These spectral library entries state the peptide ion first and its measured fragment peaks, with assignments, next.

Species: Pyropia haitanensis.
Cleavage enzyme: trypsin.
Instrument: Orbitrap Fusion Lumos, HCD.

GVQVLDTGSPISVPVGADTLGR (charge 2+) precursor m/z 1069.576
(157.097) 42 b2
(158.411) 15
(169.639) 17
(175.118) 24 y1
(178.209) 43
(178.249) 36
(182.420) 11
(182.531) 13
(183.113) 12
(183.148) 17
(200.139) 24 int. VQ-CO
(228.134) 45 int. VQ
(232.139) 31 y2
(285.081) 12
(285.156) 371 b3
(286.155) 35
(298.180) 14
(323.208) 12
(324.188) 11
(327.166) 15
(330.167) 15 int. LDT
(341.214) 13 int. QVL
(353.215) 22 int. VPVG
(356.228) 32 a4
(381.210) 11
(384.224) 169 b4
(385.222) 24
(398.237) 23
(426.235) 15
(429.227) 14
(438.237) 17
(440.226) 16
(446.273) 150 y4
(447.270) 15
(452.287) 23
(453.243) 14
(456.241) 40 int. QVLD
(466.263) 11
(469.316) 22
(486.258) 12
(497.305) 45 b5
(540.271) 13
(541.280) 15
(543.284) 11 y5-H2O
(552.303) 17
(561.301) 35 y5
(579.292) 11
(594.322) 12 b6-H2O
(611.322) 12
(612.329) 20 b6
(614.323) 17 y6-H2O
(629.333) 12
(630.310) 14
(632.331) 13 y6
(654.338) 16
(666.350) 12
(683.361) 11
(684.340) 18
(689.356) 84 y7
(695.373) 19 b7-H2O
(713.383) 37 b7
(729.369) 11
(740.341) 12
(744.357) 13
(752.407) 17
(758.383) 12
(770.421) 12 y8-H2O
(788.438) 17 y8
(825.449) 17
(839.426) 55 b9-H2O
(852.451) 11
(857.432) 53 b9
(867.478) 28 y9-H2O
(868.459) 51 y9-NH3
(885.477) 999 y9
(885.784) 17
(984.542) 116 y10
(1067.587) 14 b11
(1071.576) 240 y11
(1184.656) 33 y12
(1263.677) 29 y13-H2O
(1281.708) 817 y13
(1350.739) 20 b14
(1368.737) 182 y14
(1407.776) 24 y15-H2O
(1408.742) 26 y15-NH3
(1425.761) 351 y15
(1482.766) 12
(1508.799) 19 y16-H2O
(1526.809) 261 y16
(1623.805) 42 y17-H2O
(1624.822) 51 y17-NH3
(1625.699) 14
(1641.828) 320 y17
(1736.895) 21 y18-H2O
(1737.936) 31
(1754.901) 173 y18
(1755.929) 139
(1853.936) 34
(1855.013) 31
Probability: 99%